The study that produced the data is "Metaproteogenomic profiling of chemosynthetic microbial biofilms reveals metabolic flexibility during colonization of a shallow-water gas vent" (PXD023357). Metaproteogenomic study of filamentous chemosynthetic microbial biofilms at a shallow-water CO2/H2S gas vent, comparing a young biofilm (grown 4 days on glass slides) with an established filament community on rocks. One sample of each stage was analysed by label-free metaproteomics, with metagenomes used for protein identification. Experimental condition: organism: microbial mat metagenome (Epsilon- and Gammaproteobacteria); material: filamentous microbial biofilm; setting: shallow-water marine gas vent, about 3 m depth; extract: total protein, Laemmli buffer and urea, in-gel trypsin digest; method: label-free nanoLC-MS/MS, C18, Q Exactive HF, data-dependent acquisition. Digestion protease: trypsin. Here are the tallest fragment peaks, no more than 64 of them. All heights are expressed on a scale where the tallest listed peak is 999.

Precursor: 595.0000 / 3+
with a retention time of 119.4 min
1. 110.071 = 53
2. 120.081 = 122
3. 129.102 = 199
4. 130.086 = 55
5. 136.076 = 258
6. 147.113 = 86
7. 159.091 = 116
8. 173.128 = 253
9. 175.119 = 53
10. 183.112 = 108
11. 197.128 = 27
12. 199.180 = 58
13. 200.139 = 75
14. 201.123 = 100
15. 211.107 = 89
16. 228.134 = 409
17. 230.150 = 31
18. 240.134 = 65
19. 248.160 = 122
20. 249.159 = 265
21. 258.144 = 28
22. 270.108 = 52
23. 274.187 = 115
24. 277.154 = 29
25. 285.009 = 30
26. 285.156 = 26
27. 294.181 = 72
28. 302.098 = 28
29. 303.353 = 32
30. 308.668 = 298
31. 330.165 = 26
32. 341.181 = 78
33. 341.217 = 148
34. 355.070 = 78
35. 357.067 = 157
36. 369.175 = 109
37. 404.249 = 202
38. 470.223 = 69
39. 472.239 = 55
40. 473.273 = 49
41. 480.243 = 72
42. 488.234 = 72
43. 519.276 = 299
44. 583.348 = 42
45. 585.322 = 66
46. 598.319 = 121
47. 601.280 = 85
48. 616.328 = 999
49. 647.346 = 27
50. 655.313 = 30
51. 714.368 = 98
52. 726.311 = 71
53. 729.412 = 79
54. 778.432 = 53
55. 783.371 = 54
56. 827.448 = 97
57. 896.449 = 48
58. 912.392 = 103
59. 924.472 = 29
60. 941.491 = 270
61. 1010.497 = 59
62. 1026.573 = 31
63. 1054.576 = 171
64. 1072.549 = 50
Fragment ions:
  129.102 y(1)-H2O
  130.086 y(1)-NH3
  147.113 y(1)
  173.128 int. VT-CO
  183.112 int. VT-H2O
  200.139 a(2)
  201.123 int. VT
  211.107 b(2)-NH3
  228.134 b(2)
  230.150 y(2)-H2O
  240.134 int. EK-H2O
  248.160 y(2)
  258.144 int. EK
  270.108 int. PN[Deamidated]G
  308.668 y(6)++
  341.217 b(3)
  369.175 int. PN[Deamidated]GV
  404.249 y(4)
  470.223 int. PN[Deamidated]GVT
  472.239 int. KDDI
  519.276 y(5)
  583.348 b(5)
  598.319 y(6)-H2O
  616.328 y(6)
  729.412 y(7)
  778.432 y(14)++
  924.472 b(8)-NH3
  941.491 b(8)
  1054.576 b(9)
  1072.549 y(10)
Suggested sequence: LNILEKDDILPN[Deamidated]GVTK (confidence 0.99)
Mass error: +0.4 ppm; Intensity explained: 64%; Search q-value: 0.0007; Order taken from the database: L1-N2, L4-E5, G13-V14